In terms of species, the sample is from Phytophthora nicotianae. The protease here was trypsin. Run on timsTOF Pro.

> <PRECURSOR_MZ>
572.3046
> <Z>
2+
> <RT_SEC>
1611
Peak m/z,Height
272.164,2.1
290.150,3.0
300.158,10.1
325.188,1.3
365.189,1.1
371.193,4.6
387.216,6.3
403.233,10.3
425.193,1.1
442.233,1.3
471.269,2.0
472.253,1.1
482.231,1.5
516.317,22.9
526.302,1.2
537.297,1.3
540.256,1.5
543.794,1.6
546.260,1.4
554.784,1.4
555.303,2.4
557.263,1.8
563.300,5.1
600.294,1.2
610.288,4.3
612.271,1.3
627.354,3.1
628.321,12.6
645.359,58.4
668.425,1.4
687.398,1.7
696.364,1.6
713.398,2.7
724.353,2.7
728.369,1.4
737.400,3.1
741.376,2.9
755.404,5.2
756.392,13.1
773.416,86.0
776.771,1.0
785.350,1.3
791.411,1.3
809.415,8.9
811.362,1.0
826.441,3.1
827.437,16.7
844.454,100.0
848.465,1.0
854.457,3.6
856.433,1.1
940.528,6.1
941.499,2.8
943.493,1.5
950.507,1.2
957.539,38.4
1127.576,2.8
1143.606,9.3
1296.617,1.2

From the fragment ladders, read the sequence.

Precursor record: m/z 572.3046 | charge 2+ | neutral mass 1142.595 Da.

Beginning at water plus a proton (19.018), read the y ions from the C-terminus:
y2 290.150: +271.132 = maybe D + R; order not shown
y3 403.233: +113.083 = L/I
y4 516.317: +113.084 = L/I
y5 645.359: +129.042 = E
y6 773.416: +128.057 = Q
y7 844.454: +71.038 = A
y8 957.539: +113.085 = L/I
Spacing between the final y ion and MH+: 186.06 = maybe W, or A + D, or E + G; order not shown

For the b series, read from the N-terminus and start from a proton (1.007):
b? 300.158: +299.151 = maybe L/I + W; order not shown
b? 371.193: +71.035 = A
b? 741.376: +370.183 = residues left unassigned
b? 854.457: +113.081 = L/I
From the final b ion to the whole peptide (MH+ minus water): 271.13 = maybe D + R; order not shown

Partial sequence: <gap 186.06>LAQELL<gap 271.132>. L = Leu or Ile.

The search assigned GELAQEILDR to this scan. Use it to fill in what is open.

- GE: calculated 186.064, observed 186.06
- DR: calculated 271.128, observed 271.132
Total: 1142.593 Da calculated, 1142.595 Da from the precursor.

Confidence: near certain, 99%
Assigned peaks: 290.150 is y(2)+, 403.233 is y(3)+, 516.317 is y(4)+, 645.359 is y(5)+, 773.416 is y(6)+, 387.216 is y(6)++, 844.454 is y(7)+, 957.539 is y(8)+, 543.794 is y(9)++, 300.158 is b(3)+, 371.193 is b(4)+, 741.376 is b(7)+, 854.457 is b(8)+, 627.354 is y(5)-H2O+, 628.321 is y(5)-NH3+, 755.404 is y(6)-H2O+, 756.392 is y(6)-NH3+, 826.441 is y(7)-H2O+, 827.437 is y(7)-NH3+, 940.528 is y(8)-NH3+, 482.231 is b(5)-NH3+, 610.288 is b(6)-H2O+, 724.353 is b(7)-NH3+, 272.164 is a(3)+, 563.300 is prec-H2O++, 1143.606 is prec+, 442.233 is internal-ELAQ